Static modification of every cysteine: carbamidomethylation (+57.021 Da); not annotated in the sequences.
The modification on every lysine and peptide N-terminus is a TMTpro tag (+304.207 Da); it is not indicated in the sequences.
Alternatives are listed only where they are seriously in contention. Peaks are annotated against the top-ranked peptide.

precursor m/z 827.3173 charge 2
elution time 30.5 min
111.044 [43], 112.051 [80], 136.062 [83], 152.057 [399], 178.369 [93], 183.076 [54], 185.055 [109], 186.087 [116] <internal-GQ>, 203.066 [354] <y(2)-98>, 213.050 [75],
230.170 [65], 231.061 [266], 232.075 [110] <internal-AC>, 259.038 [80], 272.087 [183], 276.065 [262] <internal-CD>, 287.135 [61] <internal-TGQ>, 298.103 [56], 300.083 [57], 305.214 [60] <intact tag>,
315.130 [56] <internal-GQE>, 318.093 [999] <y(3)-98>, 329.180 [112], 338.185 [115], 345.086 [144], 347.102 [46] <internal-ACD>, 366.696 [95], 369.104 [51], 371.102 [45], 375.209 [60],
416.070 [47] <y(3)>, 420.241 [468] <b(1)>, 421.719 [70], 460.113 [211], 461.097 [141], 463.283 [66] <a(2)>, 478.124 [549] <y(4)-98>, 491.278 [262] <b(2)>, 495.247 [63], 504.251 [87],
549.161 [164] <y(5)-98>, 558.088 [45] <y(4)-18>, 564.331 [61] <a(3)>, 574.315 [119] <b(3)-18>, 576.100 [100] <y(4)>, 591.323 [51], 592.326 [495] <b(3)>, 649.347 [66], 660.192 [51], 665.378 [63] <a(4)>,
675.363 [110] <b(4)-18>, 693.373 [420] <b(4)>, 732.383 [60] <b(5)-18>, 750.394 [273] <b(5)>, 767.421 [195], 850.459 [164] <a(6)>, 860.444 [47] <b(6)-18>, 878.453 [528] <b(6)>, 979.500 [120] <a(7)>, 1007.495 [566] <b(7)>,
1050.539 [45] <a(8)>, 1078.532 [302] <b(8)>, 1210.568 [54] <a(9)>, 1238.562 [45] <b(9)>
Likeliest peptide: DATTGQEACDS[Phospho]D [0.99]
PTMs: phosphorylation on S11 | Monoisotopic mass: 1652.6198 Da | Precursor mass error: +0.2 ppm | Share of listed intensity explained: 69% | Bond coverage: 9 of 11 | Termini: one end was not made by the enzyme | Order taken from the database: D10-D12

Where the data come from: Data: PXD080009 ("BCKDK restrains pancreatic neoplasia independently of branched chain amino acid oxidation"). Source organism: Mus musculus. Experimental condition: material: pancreas tissue; extract: phosphopeptide enrichment (Fe-NTA). The proteins underwent trypsin digestion. Spectra from Orbitrap Fusion Lumos, fragmentation method HCD.